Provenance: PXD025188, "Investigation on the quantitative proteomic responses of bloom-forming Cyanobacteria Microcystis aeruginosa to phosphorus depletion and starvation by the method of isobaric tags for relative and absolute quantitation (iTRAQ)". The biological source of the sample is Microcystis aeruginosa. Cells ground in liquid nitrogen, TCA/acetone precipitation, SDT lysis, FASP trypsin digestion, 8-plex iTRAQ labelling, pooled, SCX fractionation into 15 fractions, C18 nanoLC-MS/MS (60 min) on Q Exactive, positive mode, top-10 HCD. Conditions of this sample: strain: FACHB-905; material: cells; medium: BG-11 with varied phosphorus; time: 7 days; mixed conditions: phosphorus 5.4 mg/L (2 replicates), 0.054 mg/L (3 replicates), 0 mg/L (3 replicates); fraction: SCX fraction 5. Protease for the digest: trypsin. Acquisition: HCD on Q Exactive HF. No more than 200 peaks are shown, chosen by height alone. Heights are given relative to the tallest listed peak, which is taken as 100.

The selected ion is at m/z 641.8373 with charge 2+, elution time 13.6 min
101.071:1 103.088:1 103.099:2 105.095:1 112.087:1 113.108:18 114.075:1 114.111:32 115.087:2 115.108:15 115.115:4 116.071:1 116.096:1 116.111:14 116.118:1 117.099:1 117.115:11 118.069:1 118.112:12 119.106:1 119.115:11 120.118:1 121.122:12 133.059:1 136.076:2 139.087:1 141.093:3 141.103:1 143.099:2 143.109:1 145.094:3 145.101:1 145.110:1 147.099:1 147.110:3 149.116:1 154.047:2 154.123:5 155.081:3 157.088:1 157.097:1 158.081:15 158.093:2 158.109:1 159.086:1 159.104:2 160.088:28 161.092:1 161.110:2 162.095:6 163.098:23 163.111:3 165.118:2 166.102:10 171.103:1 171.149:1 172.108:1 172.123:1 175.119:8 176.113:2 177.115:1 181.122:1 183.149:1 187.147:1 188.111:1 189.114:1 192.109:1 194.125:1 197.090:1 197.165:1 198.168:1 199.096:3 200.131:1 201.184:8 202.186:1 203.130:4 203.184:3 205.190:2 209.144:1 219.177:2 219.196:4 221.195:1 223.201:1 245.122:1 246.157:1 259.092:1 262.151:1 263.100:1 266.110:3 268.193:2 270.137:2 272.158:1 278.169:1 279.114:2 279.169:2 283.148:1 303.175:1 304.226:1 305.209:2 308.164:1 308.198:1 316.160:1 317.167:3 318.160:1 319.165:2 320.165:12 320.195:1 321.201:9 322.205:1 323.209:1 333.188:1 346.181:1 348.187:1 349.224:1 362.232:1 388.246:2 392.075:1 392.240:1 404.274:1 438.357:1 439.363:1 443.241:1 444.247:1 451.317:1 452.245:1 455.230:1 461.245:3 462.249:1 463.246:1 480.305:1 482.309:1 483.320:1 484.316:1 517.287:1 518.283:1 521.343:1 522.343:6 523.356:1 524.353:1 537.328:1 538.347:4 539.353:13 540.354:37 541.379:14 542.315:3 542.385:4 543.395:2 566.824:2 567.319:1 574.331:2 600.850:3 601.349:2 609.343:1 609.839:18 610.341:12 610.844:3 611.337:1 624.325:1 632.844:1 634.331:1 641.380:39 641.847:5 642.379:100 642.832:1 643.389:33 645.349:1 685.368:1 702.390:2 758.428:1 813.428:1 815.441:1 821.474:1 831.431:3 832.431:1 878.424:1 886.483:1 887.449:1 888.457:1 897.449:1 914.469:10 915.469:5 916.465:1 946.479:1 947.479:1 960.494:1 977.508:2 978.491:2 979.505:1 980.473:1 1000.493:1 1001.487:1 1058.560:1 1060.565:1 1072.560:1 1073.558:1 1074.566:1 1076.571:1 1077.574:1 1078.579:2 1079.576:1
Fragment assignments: 101.071 -> Q immonium; 112.087 -> R-NH3 immonium; 113.108 -> tag reporter; 114.111 -> tag reporter; 115.108 -> tag reporter; 115.115 -> tag reporter; 116.111 -> tag reporter; 116.118 -> tag reporter; 117.115 -> tag reporter; 118.112 -> tag reporter; 119.106 -> tag reporter; 119.115 -> tag reporter; 120.118 -> tag reporter; 121.122 -> tag reporter; 158.093 -> y1-NH3; 175.119 -> y1; 245.122 -> y2-NH3; 262.151 -> y2; 316.160 -> y3-NH3; 333.188 -> y3; 443.241 -> y5-H2O; 452.245 -> b1; 461.245 -> y5; 462.249 -> y5 iso1; 574.331 -> y6; 609.839 -> parent-CH4SO^2; 610.341 -> parent-CH4SO^2 iso1; 610.844 -> parent-CH4SO^2 iso2; 645.349 -> b3-CH4SO; 685.368 -> y7-NH3; 702.390 -> y7; 813.428 -> y8-H2O; 831.431 -> y8; 832.431 -> y8 iso1
Proposed peptide: [iTRAQ8plex]-M[Oxidation]EQIGAASR, highly likely
Modified residues: an iTRAQ 8-plex tag on the N-terminus and oxidation on M1; Molecular formula: C45[13C]7H91N16[15N]O18S; Intensity explained: 26%; Bonds covered: 7 of 8; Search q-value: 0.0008; Neutral mass: 1281.660 Da; Stretches of unproven order: G5-A6